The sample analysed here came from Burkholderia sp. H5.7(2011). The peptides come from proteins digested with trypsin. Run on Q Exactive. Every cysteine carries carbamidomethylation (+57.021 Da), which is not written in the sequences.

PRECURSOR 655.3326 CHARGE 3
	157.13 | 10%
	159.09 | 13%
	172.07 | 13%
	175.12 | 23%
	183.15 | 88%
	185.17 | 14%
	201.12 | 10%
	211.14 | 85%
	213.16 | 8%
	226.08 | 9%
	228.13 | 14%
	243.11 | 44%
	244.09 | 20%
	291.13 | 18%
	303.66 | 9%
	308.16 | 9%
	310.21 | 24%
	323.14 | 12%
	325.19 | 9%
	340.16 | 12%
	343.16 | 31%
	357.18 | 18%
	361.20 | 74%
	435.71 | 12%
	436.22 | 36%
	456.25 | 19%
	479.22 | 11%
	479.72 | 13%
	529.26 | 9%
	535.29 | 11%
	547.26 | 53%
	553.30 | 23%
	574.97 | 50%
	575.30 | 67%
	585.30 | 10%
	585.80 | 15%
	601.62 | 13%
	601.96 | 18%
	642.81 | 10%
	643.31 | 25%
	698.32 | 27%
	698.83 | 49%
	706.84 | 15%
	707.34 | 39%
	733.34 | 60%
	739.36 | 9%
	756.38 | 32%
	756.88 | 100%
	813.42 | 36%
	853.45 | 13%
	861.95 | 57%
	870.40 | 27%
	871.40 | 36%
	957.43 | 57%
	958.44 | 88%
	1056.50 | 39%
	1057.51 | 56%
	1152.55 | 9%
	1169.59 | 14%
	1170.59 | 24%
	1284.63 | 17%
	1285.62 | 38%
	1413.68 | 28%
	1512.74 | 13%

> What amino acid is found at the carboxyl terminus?
Arginine [R].

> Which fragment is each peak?
y1+ (175.12) | y2+ (361.20) | y4+ (547.26) | y5+ (733.34) | y6+ (870.40) | y6++ (435.71) | y7+ (957.43) | y7++ (479.22) | y8+ (1056.50) | y9+ (1169.59) | y9++ (585.30) | y10+ (1284.63) | y10++ (642.81) | y11++ (706.84) | y12++ (756.38) | b3+ (243.11) | b4+ (340.16) | y4-H2O+ (529.26) | y9-NH3+ (1152.55) | b3-NH3+ (226.08) | b4-NH3+ (323.14) | b5-NH3+ (436.22) | b6-NH3+ (535.29) | int(PLV) (310.21) | int(NPL) (325.19) | int(VQD) (343.16) | int(QDI) (357.18) | int(LVQD) (456.25) | int(PLVQD) (553.30) | Imm-W (159.09) | y7++ M+1 (479.72) | y9++ M+1 (585.80)

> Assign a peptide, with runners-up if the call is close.
AGNPLVQDIVSHWGEWR
Probability: 99%

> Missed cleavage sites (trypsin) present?
There are none.